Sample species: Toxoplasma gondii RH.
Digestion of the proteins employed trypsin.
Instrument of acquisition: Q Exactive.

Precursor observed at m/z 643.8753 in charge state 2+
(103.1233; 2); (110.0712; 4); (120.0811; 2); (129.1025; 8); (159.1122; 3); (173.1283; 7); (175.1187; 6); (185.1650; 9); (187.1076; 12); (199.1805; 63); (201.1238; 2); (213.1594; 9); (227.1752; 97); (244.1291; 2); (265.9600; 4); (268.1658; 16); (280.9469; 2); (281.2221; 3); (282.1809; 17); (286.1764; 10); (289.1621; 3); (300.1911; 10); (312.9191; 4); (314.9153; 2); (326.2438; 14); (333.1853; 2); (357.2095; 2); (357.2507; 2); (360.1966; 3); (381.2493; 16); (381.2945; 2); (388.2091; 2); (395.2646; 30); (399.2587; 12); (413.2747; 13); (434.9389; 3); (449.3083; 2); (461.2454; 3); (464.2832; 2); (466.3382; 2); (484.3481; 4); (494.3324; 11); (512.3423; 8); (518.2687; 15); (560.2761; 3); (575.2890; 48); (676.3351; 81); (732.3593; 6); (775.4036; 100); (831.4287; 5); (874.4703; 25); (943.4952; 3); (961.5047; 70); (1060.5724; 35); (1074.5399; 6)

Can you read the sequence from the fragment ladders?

The precursor ion at m/z 643.8753 carries charge 2+, so its neutral mass is 1285.736 Da.

y ladder as read from the C-terminus, with water plus a proton (19.018) as the base:
y1 175.1187: +156.1009 = R
y 289.1621: +114.0434 = possibly N, or G + G
y 360.1966: +71.0345 = A
y 461.2454: +101.0488 = T
y 518.2687: +57.0233 = G
y 575.2890: +57.0203 = G
y 676.3351: +101.0461 = T
y 775.4036: +99.0685 = V
y 874.4703: +99.0667 = V
y 961.5047: +87.0344 = S
y 1060.5724: +99.0677 = V
From the last y ion to the whole peptide (MH+): 226.17 = possibly L/I + L/I

b series (read from the N-terminus; start 1.007, a proton):
b2 227.1752: +226.1679 = possibly L/I + L/I
b3 326.2438: +99.0686 = V
b4 413.2747: +87.0309 = S
b5 512.3423: +99.0676 = V

Reading, N- to C-terminus: <gap 226.1679>VSVVTGGTA<gap 114.0434>R (unresolved stretches are given as masses).

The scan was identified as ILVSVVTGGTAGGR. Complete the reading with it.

226.1679: IL, 226.168 by calculation
114.0434: GG, 114.043 by calculation
Its calculated mass is 1285.735 Da, and the precursor gives 1285.736.

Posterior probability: 99%
Explained peaks:
int. VS-CO	159.1122
int. VT-CO	173.1283
y1+	175.1187
int. LV-CO	185.1650
int. VS	187.1076
a2+	199.1805
int. VT	201.1238
int. LV	213.1594
b2+	227.1752
int. VSV-H2O	268.1658
int. LVS-H2O	282.1809
int. VSV	286.1764
y3+	289.1621
int. LVS	300.1911
b3+	326.2438
int. VVTG	357.2095
y4+	360.1966
y9++	388.2091
b4-H2O+	395.2646
int. LVSV	399.2587
b4+	413.2747
y5+	461.2454
a5+	484.3481
b5-H2O+	494.3324
b5+	512.3423
y6+	518.2687
y7+	575.2890
y8+	676.3351
y9+	775.4036
y10+	874.4703
y11-H2O+	943.4952
y11+	961.5047
y12+	1060.5724